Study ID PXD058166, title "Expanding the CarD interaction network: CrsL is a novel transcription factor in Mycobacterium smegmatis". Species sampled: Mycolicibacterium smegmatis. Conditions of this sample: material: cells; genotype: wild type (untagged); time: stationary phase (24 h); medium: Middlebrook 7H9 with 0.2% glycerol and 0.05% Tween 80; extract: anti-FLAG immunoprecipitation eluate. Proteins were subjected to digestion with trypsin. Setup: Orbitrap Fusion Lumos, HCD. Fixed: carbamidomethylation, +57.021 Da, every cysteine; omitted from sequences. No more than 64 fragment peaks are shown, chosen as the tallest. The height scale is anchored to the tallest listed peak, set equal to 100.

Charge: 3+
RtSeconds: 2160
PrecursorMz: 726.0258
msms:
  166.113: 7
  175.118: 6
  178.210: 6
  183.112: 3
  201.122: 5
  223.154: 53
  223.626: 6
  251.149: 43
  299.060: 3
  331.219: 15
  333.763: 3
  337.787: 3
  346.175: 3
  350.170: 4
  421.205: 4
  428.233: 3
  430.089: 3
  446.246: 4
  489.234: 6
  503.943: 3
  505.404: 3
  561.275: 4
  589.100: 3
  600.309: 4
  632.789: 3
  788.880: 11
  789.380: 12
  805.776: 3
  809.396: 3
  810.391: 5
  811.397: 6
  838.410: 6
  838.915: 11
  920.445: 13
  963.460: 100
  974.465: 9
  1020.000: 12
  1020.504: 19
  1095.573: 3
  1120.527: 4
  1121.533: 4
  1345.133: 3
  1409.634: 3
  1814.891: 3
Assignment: HISYVAVAATADSLTDDDRR 0.99
Molecular formula: C91H146N28O34
Calculated mass: 2175.0556 Da
Mass error: -0.0 ppm
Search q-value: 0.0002
Protein match: Hydrolase, alpha/beta fold family protein, putative (MSMEG_1655, A0QSZ4)
Residues the ladder does not order: S3-Y4, A6-A9, T10-D12, S13-D16
Labelled peaks: 963.460 (y18++), 223.154 (a2), 251.149 (b2), 1020.504 (y19++ isotope), 331.219 (y2), 1020.000 (y19++), 789.380 (y15++ isotope), 788.880 (y15++), 838.915 (y16++ isotope), 166.113 (y2++), 223.626 (y3++), 838.410 (y16++), 175.118 (y1), 489.234 (y8++), 201.122 (internal IS), 421.205 (internal SYVA), 350.170 (internal SYV), 446.246 (y3), 561.275 (y4), 600.309 (b5), 183.112 (internal IS-H2O), 428.233 (y3-H2O), 632.789 (y11++)